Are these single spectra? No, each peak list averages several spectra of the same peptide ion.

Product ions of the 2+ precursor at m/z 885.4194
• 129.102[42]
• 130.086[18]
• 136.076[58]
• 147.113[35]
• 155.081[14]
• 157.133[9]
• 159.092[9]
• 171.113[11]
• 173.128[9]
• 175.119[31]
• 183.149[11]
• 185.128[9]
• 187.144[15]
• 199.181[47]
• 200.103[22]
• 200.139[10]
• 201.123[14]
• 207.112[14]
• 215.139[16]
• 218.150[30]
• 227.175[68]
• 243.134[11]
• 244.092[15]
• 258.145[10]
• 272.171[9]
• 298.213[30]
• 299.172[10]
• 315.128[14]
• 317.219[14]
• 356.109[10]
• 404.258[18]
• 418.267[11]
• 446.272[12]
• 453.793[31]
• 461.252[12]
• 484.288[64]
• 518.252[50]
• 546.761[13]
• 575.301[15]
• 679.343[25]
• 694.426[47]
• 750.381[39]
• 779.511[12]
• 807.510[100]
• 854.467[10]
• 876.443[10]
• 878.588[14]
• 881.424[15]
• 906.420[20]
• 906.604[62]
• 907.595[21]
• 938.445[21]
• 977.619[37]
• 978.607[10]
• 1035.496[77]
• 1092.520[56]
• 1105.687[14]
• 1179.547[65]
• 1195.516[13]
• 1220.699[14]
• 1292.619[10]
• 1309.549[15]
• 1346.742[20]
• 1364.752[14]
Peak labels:
y1	147.113
y3	461.252
y8	1035.496
y8++	518.252
b2	227.175
b3	298.213
b5	575.301
b10	1195.516
b11	1309.549
y1-H2O	129.102
y1-NH3	130.086
y2-NH3	258.145
a2	199.181
prec-H2O++	876.443
imm. Y	136.076
imm. W	159.092
Plausible peptides:
1. LLAYNC(+57.02)SPS(+42.01)FNWQK | 0.98
Elemental formula: C81H116N20O23S
Calculated monoisotopic mass: 1768.8243 Da
Explained intensity: 32%
Protein: Isocitrate lyase (aceA, P0A9G6)
Protein positions: 313-326
Order not shown by the fragments: Y4-N5, S7-F10, W12-Q13

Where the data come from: Organism: Escherichia coli. Method used for fragmentation: HCD.